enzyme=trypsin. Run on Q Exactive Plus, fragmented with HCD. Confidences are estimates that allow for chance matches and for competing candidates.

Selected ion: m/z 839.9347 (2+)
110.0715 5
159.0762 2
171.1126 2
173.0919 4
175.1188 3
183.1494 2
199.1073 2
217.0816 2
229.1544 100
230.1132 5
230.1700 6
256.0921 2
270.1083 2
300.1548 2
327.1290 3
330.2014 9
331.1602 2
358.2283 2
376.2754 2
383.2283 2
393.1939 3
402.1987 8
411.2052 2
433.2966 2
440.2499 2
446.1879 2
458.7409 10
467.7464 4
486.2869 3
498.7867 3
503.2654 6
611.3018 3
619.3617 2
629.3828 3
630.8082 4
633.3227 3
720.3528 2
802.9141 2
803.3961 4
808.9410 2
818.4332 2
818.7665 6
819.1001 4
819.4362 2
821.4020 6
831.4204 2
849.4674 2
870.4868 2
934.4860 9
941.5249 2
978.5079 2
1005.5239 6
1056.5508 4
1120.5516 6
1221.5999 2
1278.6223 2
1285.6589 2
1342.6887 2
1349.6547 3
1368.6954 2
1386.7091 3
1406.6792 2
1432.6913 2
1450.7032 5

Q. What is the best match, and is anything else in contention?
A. [TMT6plex]-QQM[Oxidation]STLADTGATPL
How sure: very strong
Other candidates: n/a

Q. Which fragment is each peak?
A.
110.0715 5 ?
159.0762 2 int TG
171.1126 2 int TP-CO
173.0919 4 int AT
175.1188 3 ?
183.1494 2 ?
199.1073 2 int TP
217.0816 2 int DT
229.1544 100 y2+
230.1132 5 int TGA
230.1700 6 cleaved tag
256.0921 2 ?
270.1083 2 ?
300.1548 2 int LAD
327.1290 3 ?
330.2014 9 y3+
331.1602 2 int TGAT
358.2283 2 b1+
376.2754 2 ?
383.2283 2 y4-H2O+
393.1939 3 ?
402.1987 8 ?
411.2052 2 ?
433.2966 2 ?
440.2499 2 y5-H2O+
446.1879 2 ?
458.7409 10 ?
467.7464 4 ?
486.2869 3 b2+
498.7867 3 ?
503.2654 6 ?
611.3018 3 ?
619.3617 2 ?
629.3828 3 ?
630.8082 4 ?
633.3227 3 b3+
720.3528 2 b4+
802.9141 2 ?
803.3961 4 b5-H2O+
808.9410 2 ?
818.4332 2 ?
818.7665 6 ?
819.1001 4 ?
819.4362 2 ?
821.4020 6 b5+
831.4204 2 prec-NH3++
849.4674 2 ?
870.4868 2 b6-CH4SO+
934.4860 9 b6+
941.5249 2 b7-CH4SO+
978.5079 2 ?
1005.5239 6 b7+
1056.5508 4 b8-CH4SO+
1120.5516 6 b8+
1221.5999 2 b9+
1278.6223 2 b10+
1285.6589 2 b11-CH4SO+
1342.6887 2 ?
1349.6547 3 b11+
1368.6954 2 ?
1386.7091 3 b12-CH4SO+
1406.6792 2 ?
1432.6913 2 b12-H2O+
1450.7032 5 b12+

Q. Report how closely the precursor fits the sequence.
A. Error +6.1 ppm vs. calculated m/z 839.9296.

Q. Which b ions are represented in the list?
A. b1, b2, b3, b4, b5, b6, b7, b8, b9, b10, b11 and b12.

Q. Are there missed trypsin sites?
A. Zero missed sites.

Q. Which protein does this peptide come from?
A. P-type Cu(2+) transporter (DQK91_02300, A0A6P1ZLV6), residues 646 to 659; it is shared, with other genes numbering 1.